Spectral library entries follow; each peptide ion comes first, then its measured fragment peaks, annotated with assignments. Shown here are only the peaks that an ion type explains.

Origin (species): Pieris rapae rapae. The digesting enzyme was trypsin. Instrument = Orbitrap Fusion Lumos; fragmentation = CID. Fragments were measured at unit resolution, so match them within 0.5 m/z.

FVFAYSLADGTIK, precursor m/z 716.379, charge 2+
247.13	25	b2+
366.14	12	a3+
394.04	27	b3+
418.18	32	y4+
437.17	19	a4+
465.11	31	b4+
533.13	32	y5+
593.17	51	y11++
604.26	56	y6+
605.18	27	y6+ iso1
628.10	53	b5+
707.46	87	prec-H2O++
804.32	100	y8+
805.26	22	y8+ iso1
810.25	21	b7-H2O+
811.10	12	b7-H2O+ iso1
828.29	19	b7+
899.36	27	b8+
900.41	13	b8+ iso1
967.38	67	y9+
968.41	31	y9+ iso1
1038.39	40	y10+
1154.41	18	b11-H2O+
1185.45	85	y11+
1186.53	68	y11+ iso1
Estimated confidence: 99%